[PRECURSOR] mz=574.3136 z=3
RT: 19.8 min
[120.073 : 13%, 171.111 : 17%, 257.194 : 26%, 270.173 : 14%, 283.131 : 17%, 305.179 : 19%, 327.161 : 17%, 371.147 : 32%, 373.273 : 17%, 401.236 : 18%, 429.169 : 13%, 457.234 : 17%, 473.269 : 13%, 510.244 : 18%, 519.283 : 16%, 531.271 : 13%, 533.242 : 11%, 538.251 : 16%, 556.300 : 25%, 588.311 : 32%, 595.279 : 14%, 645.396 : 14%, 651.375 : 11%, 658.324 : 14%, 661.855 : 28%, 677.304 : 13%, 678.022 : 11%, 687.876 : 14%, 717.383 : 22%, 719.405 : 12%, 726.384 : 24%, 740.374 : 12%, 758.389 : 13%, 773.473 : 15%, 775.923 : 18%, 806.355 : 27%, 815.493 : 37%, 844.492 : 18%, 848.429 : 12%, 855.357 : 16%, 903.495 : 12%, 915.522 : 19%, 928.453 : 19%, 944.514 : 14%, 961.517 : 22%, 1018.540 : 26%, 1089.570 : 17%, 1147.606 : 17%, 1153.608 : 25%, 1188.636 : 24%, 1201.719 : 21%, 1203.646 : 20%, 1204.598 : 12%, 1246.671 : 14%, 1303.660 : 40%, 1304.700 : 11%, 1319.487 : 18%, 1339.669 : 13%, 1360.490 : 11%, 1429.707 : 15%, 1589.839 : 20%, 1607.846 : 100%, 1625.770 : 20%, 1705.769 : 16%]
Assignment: IGVEFATRSIQVDGKT [near certain]
Calculated mass: 1719.9155 Da | Error: +2.0 ppm | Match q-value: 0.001 | Measured neutral mass: 1719.919 Da
Annotated peaks:
[120.073 : 13% "?", 171.111 : 17% "b2", 257.194 : 26% "?", 270.173 : 14% "?", 283.131 : 17% "?", 305.179 : 19% "y3", 327.161 : 17% "?", 371.147 : 32% "?", 373.273 : 17% "?", 401.236 : 18% "?", 429.169 : 13% "?", 457.234 : 17% "?", 473.269 : 13% "?", 510.244 : 18% "?", 519.283 : 16% "y5", 531.271 : 13% "?", 533.242 : 11% "?", 538.251 : 16% "?", 556.300 : 25% "?", 588.311 : 32% "y11++", 595.279 : 14% "?", 645.396 : 14% "?", 651.375 : 11% "b12++", 658.324 : 14% "?", 661.855 : 28% "y12++", 677.304 : 13% "?", 678.022 : 11% "?", 687.876 : 14% "?", 717.383 : 22% "y13-H2O++", 719.405 : 12% "?", 726.384 : 24% "y13++", 740.374 : 12% "?", 758.389 : 13% "?", 773.473 : 15% "?", 775.923 : 18% "y14++", 806.355 : 27% "?", 815.493 : 37% "?", 844.492 : 18% "?", 848.429 : 12% "?", 855.357 : 16% "?", 903.495 : 12% "?", 915.522 : 19% "?", 928.453 : 19% "?", 944.514 : 14% "?", 961.517 : 22% "b9", 1018.540 : 26% "?", 1089.570 : 17% "?", 1147.606 : 17% "?", 1153.608 : 25% "?", 1188.636 : 24% "?", 1201.719 : 21% "?", 1203.646 : 20% "?", 1204.598 : 12% "?", 1246.671 : 14% "?", 1303.660 : 40% "?", 1304.700 : 11% "y12-H2O", 1319.487 : 18% "?", 1339.669 : 13% "?", 1360.490 : 11% "?", 1429.707 : 15% "?", 1589.839 : 20% "y15-H2O", 1607.846 : 100% "y15", 1625.770 : 20% "?", 1705.769 : 16% "?"]

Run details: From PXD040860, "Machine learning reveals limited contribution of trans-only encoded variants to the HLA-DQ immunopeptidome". The biological material was derived from Homo sapiens. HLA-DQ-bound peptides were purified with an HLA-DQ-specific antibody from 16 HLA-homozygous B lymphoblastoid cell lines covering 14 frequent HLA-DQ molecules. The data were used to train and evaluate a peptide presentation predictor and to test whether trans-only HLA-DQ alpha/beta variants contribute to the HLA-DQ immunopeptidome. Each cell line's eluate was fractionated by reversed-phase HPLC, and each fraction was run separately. Experimental condition: run type: fraction series; strain: IHW09052; material: HLA-homozygous B lymphoblastoid cells; medium: RPMI with 15% fetal bovine serum and sodium pyruvate; extract: HLA-DQ-bound peptides (SPVL3 antibody affinity eluate); fraction: RP-HPLC fraction 20. There was no protease digestion in this experiment. Which instrument? TripleTOF 5600.